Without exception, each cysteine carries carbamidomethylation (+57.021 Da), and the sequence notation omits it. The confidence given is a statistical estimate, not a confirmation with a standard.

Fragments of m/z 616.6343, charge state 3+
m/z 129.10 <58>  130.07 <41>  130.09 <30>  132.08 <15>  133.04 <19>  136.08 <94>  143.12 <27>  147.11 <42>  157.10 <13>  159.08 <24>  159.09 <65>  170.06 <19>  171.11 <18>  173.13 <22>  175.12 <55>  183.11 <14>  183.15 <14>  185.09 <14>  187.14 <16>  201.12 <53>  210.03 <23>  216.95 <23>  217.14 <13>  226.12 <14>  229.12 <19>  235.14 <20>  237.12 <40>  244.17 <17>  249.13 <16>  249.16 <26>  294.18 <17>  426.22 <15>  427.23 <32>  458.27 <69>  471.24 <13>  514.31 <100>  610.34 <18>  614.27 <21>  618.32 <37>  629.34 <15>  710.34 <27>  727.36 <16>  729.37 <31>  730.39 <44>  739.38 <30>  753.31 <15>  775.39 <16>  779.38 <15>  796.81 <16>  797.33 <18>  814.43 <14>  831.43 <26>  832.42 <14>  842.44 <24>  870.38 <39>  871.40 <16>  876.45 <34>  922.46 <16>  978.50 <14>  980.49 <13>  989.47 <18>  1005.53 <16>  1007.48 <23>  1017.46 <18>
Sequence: (+27.99)-ELRPWCFTTDPNKR
P(correct): 50%
Marked peaks: y4 at 514.31, W immonium at 159.09, y1 at 175.12, y6 at 730.39, b3 at 427.23, y7 at 831.43, C(cam) immonium at 133.04, b7 at 1017.46, y5 at 629.34, y8 at 978.50

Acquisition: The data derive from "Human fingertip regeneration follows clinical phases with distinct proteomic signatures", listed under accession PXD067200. Sample organism: Homo sapiens. Digestion: trypsin. Measured on Q Exactive HF.